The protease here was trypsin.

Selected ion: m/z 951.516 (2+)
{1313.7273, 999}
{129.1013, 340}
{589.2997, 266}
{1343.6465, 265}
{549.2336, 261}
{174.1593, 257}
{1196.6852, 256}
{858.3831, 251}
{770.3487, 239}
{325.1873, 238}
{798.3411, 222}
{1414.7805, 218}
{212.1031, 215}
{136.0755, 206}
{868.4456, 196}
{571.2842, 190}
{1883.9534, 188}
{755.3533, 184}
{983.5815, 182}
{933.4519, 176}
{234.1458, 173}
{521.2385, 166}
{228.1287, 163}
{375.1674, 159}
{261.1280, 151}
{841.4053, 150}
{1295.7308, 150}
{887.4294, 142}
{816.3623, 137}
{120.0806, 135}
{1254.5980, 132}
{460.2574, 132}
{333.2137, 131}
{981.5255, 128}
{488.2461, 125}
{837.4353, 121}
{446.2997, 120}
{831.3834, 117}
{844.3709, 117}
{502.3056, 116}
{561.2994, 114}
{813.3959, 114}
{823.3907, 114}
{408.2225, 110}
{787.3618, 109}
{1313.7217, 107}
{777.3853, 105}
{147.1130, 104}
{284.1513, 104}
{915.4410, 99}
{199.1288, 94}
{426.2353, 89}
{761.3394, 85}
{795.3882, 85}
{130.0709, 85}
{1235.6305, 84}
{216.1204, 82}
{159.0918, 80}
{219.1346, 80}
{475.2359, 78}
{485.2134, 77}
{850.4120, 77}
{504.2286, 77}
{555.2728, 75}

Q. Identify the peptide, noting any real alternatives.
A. YPNLTPEQLSEAIIVSK, 99%

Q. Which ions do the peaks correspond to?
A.
| m/z | ion |
|---|---|
| 147.11 | y1 |
| 234.15 | y2 |
| 333.21 | y3 |
| 446.30 | y4 |
| 1313.73 | y12 |
| 1414.78 | y13 |
| 261.13 | b2 |
| 375.17 | b3 |
| 488.25 | b4 |
| 589.30 | b5 |
| 1343.65 | b12 |
| 129.10 | y1-H2O |
| 1295.73 | y12-H2O |
| 571.28 | b5-H2O |
| 1254.60 | b11-H2O |
| 460.26 | a4 |
| 325.19 | internal-PNL |
| 426.24 | internal-PNLT |
| 136.08 | immonium Y |

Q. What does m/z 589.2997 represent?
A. At m/z 589.2997: b5, corresponding to the first 5 residues (YPNLT), charge 1+.

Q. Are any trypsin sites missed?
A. Missed cleavages: none.

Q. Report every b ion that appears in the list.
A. b2, b3, b4, b5 and b12.

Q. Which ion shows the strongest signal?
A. The peak at m/z 1313.7273 comes from y12, that is, the last 12 residues (PEQLSEAIIVSK), charge 1+.